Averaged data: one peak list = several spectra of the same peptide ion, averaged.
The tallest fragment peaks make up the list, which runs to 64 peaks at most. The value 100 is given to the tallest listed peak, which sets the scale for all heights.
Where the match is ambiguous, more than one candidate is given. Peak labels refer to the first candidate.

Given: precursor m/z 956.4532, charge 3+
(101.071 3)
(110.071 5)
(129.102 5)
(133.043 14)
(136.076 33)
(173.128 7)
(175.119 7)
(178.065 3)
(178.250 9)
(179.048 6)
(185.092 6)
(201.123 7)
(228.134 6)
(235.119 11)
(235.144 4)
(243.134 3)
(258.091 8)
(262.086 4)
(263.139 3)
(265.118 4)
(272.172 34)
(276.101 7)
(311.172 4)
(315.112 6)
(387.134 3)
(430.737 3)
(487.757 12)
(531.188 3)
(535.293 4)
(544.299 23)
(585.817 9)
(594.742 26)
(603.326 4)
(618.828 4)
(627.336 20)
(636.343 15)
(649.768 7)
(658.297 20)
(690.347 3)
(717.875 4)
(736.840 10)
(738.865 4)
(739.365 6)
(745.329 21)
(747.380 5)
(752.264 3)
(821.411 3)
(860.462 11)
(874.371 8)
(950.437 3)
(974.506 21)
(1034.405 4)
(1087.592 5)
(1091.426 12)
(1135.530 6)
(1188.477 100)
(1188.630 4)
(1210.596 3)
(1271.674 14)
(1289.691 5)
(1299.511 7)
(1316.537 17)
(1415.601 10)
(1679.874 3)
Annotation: immonium Q 101.071, immonium H 110.071, immonium C(cam) 133.043, immonium Y 136.076, internal LS-CO 173.128, y1+ 175.119, internal SP 185.092, internal LS 201.123, internal IN 228.134, b2+ 235.119, internal YV-CO 235.144, internal PC[Carbamidomethyl] 258.091, internal YV 263.139, internal TY 265.118, y2+ 272.172, internal PGC[Carbamidomethyl] 315.112, internal PC[Carbamidomethyl]E 387.134, b9++ 430.737, b10++ 487.757, internal PGC[Carbamidomethyl]ES 531.188, b11-H2O++ 535.293, b11++ 544.299, b12-H2O++ 585.817, y10++ 594.742, b6+ 603.326, b13-H2O++ 636.343, y11-H2O++ 649.768, y5+ 658.297, b14-H2O++ 717.875, y6+ 745.329, b8+ 747.380, b9+ 860.462, y7+ 874.371, b10+ 974.506, y8+ 1034.405, b11+ 1087.592, y9+ 1091.426, y10+ 1188.477, b12+ 1188.630, b13-H2O+ 1271.674, b13+ 1289.691, y11-NH3+ 1299.511, y11+ 1316.537, y12+ 1415.601, b16+ 1679.874
Assignment: HPTPGLSGINLTTYVQPGC[Carbamidomethyl]ESPC[Carbamidomethyl]EPR
ID confidence: firm, 99%
Next best: nothing close
Modified residues: carbamidomethylation on C19 and carbamidomethylation on C23; Explained intensity: 83%; Backbone bonds with an ion: 18 of 25; From protein: Keratin-associated protein 3-1 (KRTAP3-1, Q9BYR8)

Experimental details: The sample originates from Homo sapiens. Fragmentation by HCD.